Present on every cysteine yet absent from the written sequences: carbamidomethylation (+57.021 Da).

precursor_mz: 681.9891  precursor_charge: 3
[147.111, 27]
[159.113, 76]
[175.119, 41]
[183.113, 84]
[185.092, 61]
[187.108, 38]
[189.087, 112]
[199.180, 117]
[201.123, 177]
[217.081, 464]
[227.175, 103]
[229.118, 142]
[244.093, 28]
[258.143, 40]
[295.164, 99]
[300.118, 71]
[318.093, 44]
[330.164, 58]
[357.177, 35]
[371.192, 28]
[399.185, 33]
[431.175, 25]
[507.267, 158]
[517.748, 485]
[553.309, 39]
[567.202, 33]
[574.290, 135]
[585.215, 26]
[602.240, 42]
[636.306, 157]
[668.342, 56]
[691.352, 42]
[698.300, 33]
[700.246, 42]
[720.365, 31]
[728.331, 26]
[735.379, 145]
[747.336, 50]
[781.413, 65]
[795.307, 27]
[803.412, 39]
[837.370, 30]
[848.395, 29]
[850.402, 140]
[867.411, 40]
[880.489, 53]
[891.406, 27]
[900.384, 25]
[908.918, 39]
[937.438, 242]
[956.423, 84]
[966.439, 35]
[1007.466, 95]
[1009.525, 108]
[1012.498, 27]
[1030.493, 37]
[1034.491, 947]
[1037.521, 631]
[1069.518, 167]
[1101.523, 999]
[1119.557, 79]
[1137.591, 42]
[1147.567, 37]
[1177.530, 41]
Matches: {"IDGNSDDLIPHM[Oxidation]TETLEK": "90%"}
Mods: oxidation on M12; Formula: C85H138N22O34S; Monoisotopic mass: 2042.9467 Da; Error: -0.6 ppm; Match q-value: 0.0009; Protein's organism: Sordaria macrospora; Stretches of unproven order: I1-D2, G3-D6, D7-I9, P10-H11, T13-E17
Peak identities: 147.111 = y1 | 720.365 = y6 | 867.411 = y7 | 1101.523 = y9 | 229.118 = b2 | 602.240 = b6 | 1177.530 = b11 | 803.412 = y7-CH4SO | 1037.521 = y9-CH4SO | 585.215 = b6-NH3 | 700.246 = b7-NH3 | 201.123 = a2 | 258.143 = a3 | 318.093 = internal SDD | 431.175 = internal SDDL

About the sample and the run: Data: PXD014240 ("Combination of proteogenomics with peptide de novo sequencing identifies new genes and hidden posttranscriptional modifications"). Taxonomy: Sordaria macrospora. Recorded for this sample: strain: R19027 (wild type); genotype: wild type; genome: PRJNA391581; material: mycelium; time: 7 days; medium: BMM liquid medium; method: trypsin digestion, pH 8. The protease here was trypsin.